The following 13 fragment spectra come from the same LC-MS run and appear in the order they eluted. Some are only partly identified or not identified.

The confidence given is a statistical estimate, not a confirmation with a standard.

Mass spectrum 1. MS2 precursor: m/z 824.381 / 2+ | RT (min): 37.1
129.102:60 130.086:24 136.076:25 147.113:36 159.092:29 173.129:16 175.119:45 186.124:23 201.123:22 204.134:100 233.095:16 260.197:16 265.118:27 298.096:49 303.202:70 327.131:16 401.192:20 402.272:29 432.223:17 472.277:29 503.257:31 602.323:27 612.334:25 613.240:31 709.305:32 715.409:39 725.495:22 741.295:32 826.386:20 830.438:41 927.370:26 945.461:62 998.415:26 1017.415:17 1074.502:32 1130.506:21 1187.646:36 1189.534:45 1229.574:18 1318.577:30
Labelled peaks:
y1+	147.11
y2+	260.20
y4+	472.28
b2+	298.10
y1-H2O+	129.10
y1-NH3+	130.09
Candidate: C[Carbamidomethyl]HMSC[Carbamidomethyl]SALLNPDLK isolated at M+2
Estimated confidence: 70%
Close rivals: nothing close

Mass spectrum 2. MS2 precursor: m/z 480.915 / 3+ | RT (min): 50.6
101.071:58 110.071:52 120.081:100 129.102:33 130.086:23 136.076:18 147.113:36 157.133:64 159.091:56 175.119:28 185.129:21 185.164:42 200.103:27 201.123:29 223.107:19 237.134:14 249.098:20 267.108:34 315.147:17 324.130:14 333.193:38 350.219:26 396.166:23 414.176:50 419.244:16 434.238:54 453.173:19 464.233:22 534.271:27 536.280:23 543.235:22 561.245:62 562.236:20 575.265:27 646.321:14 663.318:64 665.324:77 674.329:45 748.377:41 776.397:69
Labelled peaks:
y1+	147.11
y2+	333.19
y3+	464.23
y5+	663.32
b3+	350.22
b5+	536.28
b6+	665.32
y1-H2O+	129.10
y1-NH3+	130.09
y4-NH3+	575.27
a2+	185.16
int(HAD)	324.13
int(HADE)	453.17
immonium Q	101.07
immonium H	110.07
immonium W	159.09
Candidate: IVHADELAQMWK
Estimated confidence: 99%
Close rivals: nothing close

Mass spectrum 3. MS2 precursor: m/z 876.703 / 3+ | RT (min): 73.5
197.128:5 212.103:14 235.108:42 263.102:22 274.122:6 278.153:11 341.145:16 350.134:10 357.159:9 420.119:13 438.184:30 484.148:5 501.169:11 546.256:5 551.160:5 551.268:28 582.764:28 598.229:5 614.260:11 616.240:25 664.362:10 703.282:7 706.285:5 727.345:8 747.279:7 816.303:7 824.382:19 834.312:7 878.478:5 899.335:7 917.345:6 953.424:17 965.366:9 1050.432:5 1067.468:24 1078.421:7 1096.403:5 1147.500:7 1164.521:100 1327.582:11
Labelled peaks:
y2+	278.15
y3+	438.18
y4+	551.27
y6+	824.38
y7+	953.42
y8+	1067.47
y9+	1164.52
y9++	582.76
y10+	1327.58
b2+	263.10
b3+	350.13
b5+	546.26
b6+	706.29
b9+	965.37
y8-NH3+	1050.43
y9-NH3+	1147.50
a2+	235.11
int(PV)	197.13
int(PN)	212.10
int(C[Carbamidomethyl]I)	274.12
int(PNE)	341.15
int(PVC[Carbamidomethyl])	357.16
int(C[Carbamidomethyl]GSD)	420.12
int(PNEC[Carbamidomethyl]I)	614.26
int(PVC[Carbamidomethyl]GSD)	616.24
int(PNEC[Carbamidomethyl]IL)	727.35
Candidate: DFSPVC[Carbamidomethyl]GSDM[Oxidation]STYPNEC[Carbamidomethyl]ILC[Carbamidomethyl]MK isolated at M+1
Estimated confidence: 90%
Close rivals: nothing close

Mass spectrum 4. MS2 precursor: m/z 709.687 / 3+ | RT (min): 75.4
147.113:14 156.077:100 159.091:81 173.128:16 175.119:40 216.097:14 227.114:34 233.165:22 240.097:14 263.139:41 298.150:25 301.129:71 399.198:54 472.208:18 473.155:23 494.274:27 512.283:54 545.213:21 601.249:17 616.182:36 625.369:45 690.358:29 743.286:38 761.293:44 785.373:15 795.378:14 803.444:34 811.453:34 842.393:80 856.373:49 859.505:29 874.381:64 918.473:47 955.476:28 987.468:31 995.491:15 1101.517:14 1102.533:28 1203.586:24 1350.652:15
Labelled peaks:
y1+	156.08
y2+	227.11
y3+	298.15
y4+	399.20
y5+	512.28
y6+	625.37
y7+	811.45
b2+	301.13
b7+	761.29
b8+	874.38
b9+	987.47
b10+	1101.52
y5-H2O+	494.27
b7-H2O+	743.29
b8-H2O+	856.37
int(SQ)	216.10
immonium W	159.09
Candidate: YHVC[Carbamidomethyl]GGSLLNSQWLLTAAH
Estimated confidence: 99%
Close rivals: nothing close

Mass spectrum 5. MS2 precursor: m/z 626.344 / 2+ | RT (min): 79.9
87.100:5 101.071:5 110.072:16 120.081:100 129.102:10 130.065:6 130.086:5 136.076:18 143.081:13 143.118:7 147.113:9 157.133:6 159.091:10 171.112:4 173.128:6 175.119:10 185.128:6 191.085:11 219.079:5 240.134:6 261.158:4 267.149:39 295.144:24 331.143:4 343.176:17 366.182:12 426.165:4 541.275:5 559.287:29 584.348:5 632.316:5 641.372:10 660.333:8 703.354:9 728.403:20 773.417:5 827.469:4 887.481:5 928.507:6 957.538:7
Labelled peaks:
y1+	147.11
y4+	559.29
y5+	660.33
y6+	773.42
y8+	957.54
b2+	295.14
b3+	366.18
y1-H2O+	129.10
y1-NH3+	130.09
y4-H2O+	541.28
a2+	267.15
int(AL-CO)	157.13
int(AL)	185.13
immonium F	120.08
immonium W	159.09
Candidate: FFALLTPT[Formyl]WK
Estimated confidence: 85%
Close rivals: nothing close

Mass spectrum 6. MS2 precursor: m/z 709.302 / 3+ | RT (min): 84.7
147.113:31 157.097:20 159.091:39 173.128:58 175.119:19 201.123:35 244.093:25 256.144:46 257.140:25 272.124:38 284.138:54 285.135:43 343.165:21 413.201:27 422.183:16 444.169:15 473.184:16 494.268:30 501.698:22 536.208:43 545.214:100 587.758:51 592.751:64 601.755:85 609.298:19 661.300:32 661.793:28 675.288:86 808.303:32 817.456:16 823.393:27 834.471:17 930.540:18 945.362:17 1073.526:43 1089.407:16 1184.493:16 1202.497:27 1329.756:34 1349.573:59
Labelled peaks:
b2+	285.14
b6+	808.30
b7+	945.36
b7++	473.18
b8++	501.70
b9+	1089.41
b9++	545.21
b10+	1202.50
b10++	601.76
b11+	1349.57
b11++	675.29
b9-H2O++	536.21
b10-H2O+	1184.49
b10-H2O++	592.75
a2+	257.14
int(SI-CO)	173.13
int(SI)	201.12
int(PW-CO)	256.14
int(PW)	284.14
int(PWC[Carbamidomethyl])	444.17
immonium W	159.09
Candidate: HFDC[Carbamidomethyl]TFHGSIFPWC[Carbamidomethyl]SLD
Estimated confidence: 90%
Close rivals: nothing close

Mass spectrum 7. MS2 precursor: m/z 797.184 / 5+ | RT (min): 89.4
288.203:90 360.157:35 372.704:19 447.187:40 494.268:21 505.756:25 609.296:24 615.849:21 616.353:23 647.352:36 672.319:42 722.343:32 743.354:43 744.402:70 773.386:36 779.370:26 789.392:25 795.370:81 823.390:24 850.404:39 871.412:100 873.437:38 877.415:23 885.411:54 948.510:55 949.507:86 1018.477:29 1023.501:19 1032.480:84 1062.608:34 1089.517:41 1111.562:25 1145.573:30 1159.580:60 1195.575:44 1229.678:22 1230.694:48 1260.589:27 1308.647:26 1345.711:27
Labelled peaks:
y2+	288.20
y5+	647.35
y6+	744.40
y6++	372.70
y10+	1195.58
y11+	1308.65
y20++	1159.58
y20+++	773.39
b6+	672.32
b7+	743.35
b8+	871.41
b9+	1018.48
b10+	1089.52
int(PFD)	360.16
Candidate: KEIDDAAQFAMTDPEPPLEELGHHIYSSNPPFDIR isolated at M+2
Estimated confidence: 90%
Close rivals: nothing close

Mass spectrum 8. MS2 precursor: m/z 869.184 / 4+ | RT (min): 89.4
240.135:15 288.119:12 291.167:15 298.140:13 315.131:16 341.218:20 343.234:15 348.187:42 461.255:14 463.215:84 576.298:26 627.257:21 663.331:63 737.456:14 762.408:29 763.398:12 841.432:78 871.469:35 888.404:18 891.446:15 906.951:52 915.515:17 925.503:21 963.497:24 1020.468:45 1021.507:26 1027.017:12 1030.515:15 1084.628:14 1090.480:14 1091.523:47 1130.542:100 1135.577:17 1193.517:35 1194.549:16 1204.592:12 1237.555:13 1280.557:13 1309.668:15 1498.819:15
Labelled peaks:
y3+	291.17
y4+	348.19
y5+	463.22
y6+	576.30
y7+	663.33
y8+	762.41
y9+	891.45
y11+	1091.52
y12+	1204.59
b16++	841.43
b17++	906.95
b18++	963.50
b20-NH3++	1027.02
int(TAD)	288.12
Candidate: TIGTKPVAHVDQFTADMLGSAELAEEVSLN[Deamidated]GSGK
Estimated confidence: 90%
Close rivals: nothing close

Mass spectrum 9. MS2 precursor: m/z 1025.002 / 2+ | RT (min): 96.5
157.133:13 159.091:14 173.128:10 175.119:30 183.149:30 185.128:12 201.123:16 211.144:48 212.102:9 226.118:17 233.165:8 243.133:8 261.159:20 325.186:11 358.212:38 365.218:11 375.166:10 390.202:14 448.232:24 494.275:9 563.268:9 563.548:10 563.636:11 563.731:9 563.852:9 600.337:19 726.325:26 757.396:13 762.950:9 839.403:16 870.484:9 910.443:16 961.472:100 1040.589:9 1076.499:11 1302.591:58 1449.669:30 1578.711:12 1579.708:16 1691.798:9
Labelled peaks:
y1+	175.12
y8+	961.47
y9+	1076.50
y11+	1302.59
y12+	1449.67
y13+	1578.71
y14+	1691.80
b2+	211.14
b3+	358.21
b5+	600.34
a2+	183.15
int(TV-CO)	173.13
int(TV)	201.12
int(LF-CO)	233.17
int(LE)	243.13
int(LF)	261.16
int(STW)	375.17
int(FLE)	390.20
immonium W	159.09
y13+ M+1	1579.71
Candidate: PLFLEFPEDPSTWTVDR
Estimated confidence: 99%
Close rivals: nothing close

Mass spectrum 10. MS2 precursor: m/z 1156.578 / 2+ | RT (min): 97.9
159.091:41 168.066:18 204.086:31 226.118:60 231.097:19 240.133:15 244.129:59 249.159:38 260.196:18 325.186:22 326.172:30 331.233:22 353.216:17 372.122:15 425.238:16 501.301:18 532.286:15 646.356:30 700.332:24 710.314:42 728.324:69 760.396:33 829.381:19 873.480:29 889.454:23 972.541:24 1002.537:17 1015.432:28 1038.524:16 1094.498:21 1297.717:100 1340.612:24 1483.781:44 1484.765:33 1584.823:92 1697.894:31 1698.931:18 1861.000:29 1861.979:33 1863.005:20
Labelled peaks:
y2+	260.20
y3+	331.23
y5+	646.36
y6+	760.40
y7+	873.48
y8+	972.54
y11+	1297.72
y13+	1483.78
y14+	1584.82
y15+	1697.89
b3+	372.12
b6+	728.32
b7+	829.38
b9+	1015.43
b12+	1340.61
b6-H2O+	710.31
b10-H2O+	1094.50
a6+	700.33
int(DK)	244.13
int(PLD)	326.17
int(PLDV)	425.24
immonium W	159.09
Candidate: C[Pyro-carbamidomethyl]EVDKITGEPLDVLNWEAIK
Estimated confidence: 70%
Close rivals: nothing close

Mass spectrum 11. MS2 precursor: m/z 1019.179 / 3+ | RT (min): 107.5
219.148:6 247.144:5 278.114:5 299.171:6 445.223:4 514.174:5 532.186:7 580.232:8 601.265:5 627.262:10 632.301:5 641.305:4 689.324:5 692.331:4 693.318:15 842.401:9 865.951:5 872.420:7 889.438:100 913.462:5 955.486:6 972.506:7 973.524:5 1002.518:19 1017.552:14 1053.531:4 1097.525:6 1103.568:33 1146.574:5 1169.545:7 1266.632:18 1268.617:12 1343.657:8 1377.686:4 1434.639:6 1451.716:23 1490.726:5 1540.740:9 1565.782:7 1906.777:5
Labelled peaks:
y4+	580.23
y5+	693.32
y7+	889.44
y7++	445.22
y8+	1002.52
y9+	1103.57
y10+	1266.63
y12+	1451.72
b2+	247.14
b6+	689.32
b9+	972.51
b13+	1343.66
b14+	1490.73
y20-NH3++	1146.57
b8-NH3+	842.40
b9-NH3+	955.49
a2+	219.15
int(QGL)	299.17
Candidate: FVAENQGLIAGNEFLGQYTLPVLC[Carbamidomethyl]MNR isolated at M+1
Estimated confidence: 90%
Close rivals: nothing close

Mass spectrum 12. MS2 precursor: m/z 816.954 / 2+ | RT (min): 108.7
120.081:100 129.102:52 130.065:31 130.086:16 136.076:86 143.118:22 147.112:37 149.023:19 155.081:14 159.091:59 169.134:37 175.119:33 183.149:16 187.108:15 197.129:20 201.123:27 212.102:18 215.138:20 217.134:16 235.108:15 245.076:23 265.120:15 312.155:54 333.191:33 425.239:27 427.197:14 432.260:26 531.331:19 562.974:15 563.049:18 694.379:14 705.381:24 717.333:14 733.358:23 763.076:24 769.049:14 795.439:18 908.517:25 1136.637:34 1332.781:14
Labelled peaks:
y1+	147.11
y2+	333.19
y3+	432.26
y4+	531.33
y5+	694.38
y6+	795.44
y7+	908.52
y9+	1136.64
b2+	187.11
y1-H2O+	129.10
y1-NH3+	130.09
int(PVD)	312.16
int(PVDI)	425.24
immonium Y	136.08
immonium W	159.09
Candidate: VSNPVDILTYVVWK
Estimated confidence: 99%
Close rivals: nothing close

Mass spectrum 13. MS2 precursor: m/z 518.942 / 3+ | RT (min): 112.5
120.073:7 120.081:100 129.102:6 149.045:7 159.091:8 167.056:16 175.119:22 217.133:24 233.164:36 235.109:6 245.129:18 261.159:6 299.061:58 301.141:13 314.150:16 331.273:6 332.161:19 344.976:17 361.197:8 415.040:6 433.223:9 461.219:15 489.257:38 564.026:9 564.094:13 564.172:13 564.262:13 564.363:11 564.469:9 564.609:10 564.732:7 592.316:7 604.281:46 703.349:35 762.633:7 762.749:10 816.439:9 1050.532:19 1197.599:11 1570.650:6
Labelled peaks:
y1+	175.12
y2+	361.20
y3+	489.26
y3++	245.13
y4+	604.28
y5+	703.35
y6+	816.44
y8+	1050.53
y9+	1197.60
b2+	261.16
b5+	592.32
a2+	233.16
int(FS)	235.11
int(PFS-H2O)	314.15
int(PFS)	332.16
immonium F	120.08
immonium W	159.09
Candidate: FIPFSFLVDQWR
Estimated confidence: 99%
Close rivals: nothing close

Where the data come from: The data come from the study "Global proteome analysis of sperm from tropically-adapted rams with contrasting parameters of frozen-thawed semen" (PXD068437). This sample is of Ovis aries origin. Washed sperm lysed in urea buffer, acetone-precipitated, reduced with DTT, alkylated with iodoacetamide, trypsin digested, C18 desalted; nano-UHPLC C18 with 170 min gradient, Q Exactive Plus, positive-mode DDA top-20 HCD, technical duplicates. Sample conditions: strain: hair sheep. Proteins were proteolysed with trypsin. Which instrument? Q Exactive Plus.